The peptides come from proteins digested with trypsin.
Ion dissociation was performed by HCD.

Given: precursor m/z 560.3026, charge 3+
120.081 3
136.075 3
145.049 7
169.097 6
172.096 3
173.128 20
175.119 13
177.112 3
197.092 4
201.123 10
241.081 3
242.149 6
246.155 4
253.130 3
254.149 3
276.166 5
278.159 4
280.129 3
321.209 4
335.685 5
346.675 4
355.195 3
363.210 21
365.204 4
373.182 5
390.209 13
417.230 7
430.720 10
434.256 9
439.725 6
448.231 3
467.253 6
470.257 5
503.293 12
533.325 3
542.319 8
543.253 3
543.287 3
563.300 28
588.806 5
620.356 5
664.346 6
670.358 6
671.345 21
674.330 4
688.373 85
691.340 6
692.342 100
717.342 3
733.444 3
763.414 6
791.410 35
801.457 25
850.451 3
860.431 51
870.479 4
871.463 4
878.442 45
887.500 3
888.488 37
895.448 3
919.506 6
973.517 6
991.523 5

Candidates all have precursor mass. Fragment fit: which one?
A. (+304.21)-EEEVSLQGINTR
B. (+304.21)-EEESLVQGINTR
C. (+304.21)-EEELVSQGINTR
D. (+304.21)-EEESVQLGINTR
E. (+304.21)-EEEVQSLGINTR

Answer: A ((+304.21)-EEEVSLQGINTR).

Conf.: very high, 99%
Marked peaks: 173.128 = internal SL-CO | 175.119 = y(1) | 201.123 = internal SL | 242.149 = internal LQ | 276.166 = y(2) | 335.685 = y(6)-H2O++ | 373.182 = y(3)-NH3 | 390.209 = y(3) | 434.256 = b(1) | 503.293 = y(4) | 543.287 = y(5)-NH3 | 563.300 = b(2) | 664.346 = a(3) | 670.358 = y(6)-H2O | 671.345 = y(6)-NH3 | 674.330 = b(3)-H2O | 688.373 = y(6) | 692.342 = b(3) | 763.414 = a(4) | 791.410 = b(4) | 801.457 = y(7) | 850.451 = a(5) | 860.431 = b(5)-H2O | 870.479 = y(8)-H2O | 871.463 = y(8)-NH3 | 878.442 = b(5) | 888.488 = y(8) | 973.517 = b(6)-H2O | 991.523 = b(6)